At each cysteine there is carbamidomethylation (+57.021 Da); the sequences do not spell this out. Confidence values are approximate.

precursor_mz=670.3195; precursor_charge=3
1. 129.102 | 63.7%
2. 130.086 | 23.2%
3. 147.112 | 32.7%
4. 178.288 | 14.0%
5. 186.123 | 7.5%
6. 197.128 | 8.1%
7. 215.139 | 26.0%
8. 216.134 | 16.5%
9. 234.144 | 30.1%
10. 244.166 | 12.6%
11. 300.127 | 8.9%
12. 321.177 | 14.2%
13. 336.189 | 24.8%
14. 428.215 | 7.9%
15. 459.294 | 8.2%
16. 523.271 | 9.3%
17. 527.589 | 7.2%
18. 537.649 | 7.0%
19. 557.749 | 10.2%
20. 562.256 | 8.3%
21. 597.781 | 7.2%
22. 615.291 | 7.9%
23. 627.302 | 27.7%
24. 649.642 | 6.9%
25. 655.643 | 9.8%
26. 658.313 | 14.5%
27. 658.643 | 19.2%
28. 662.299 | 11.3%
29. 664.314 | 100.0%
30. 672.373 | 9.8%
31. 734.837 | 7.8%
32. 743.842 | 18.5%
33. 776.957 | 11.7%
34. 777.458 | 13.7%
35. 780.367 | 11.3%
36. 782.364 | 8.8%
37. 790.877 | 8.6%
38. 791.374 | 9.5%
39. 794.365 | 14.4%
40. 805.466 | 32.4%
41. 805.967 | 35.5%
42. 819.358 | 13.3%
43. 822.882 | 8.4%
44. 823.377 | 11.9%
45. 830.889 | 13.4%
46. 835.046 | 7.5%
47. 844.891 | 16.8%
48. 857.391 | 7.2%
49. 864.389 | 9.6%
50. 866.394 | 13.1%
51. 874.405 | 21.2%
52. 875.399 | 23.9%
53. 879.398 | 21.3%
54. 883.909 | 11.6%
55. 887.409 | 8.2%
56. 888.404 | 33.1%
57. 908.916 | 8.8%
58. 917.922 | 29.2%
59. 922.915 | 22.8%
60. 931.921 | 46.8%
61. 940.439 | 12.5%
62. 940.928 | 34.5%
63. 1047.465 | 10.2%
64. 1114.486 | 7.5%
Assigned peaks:
664.314,precursor-H2O^3
129.102,y1-H2O
931.921,b16^2
888.404,b15^2
147.112,y1
234.144,y2
627.302,y16^3
215.139,a2
875.399,y15-NH3^2
130.086,y1-NH3
922.915,b16-H2O^2
879.398,b15-H2O^2
743.842,b12^2
844.891,b14^2
216.134,y2-H2O
794.365,b13^2
321.177,y3
883.909,y15^2
780.367,y7
662.299,y11^2
791.374,y13^2 isotope
523.271,y5
782.364,y13-NH3^2
790.877,y13^2
615.291,b10^2
734.837,b12-H2O^2
597.781,y10^2
Possible peptides: {"ELGETREREEQETTSSK": "firm"}
Elemental formula: C79H133N25O36
Theoretical neutral mass: 2007.9345 Da
Mass error: +1.1 ppm
Bonds covered: 11 of 16
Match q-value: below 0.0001
Protein match: Nucleoprotein TPR (Tpr, F6ZDS4)
Residues: 633-649
Order taken from the database: G3-E4, T5-R6, R8-E10, Q11-E12

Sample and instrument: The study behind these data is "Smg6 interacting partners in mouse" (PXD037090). Origin (species): Mus musculus. Adult mouse testis lysate in nondenaturing buffer; IP with anti-SMG6, anti-SMG7 or rabbit IgG on Dynabeads Protein G; washed; nanoLC (C18, 30 min gradient) Orbitrap MS with HCD data-dependent acquisition. The protein sample was treated with trypsin for digestion. Instrument used: LTQ Orbitrap Elite. Fragmentation used: HCD.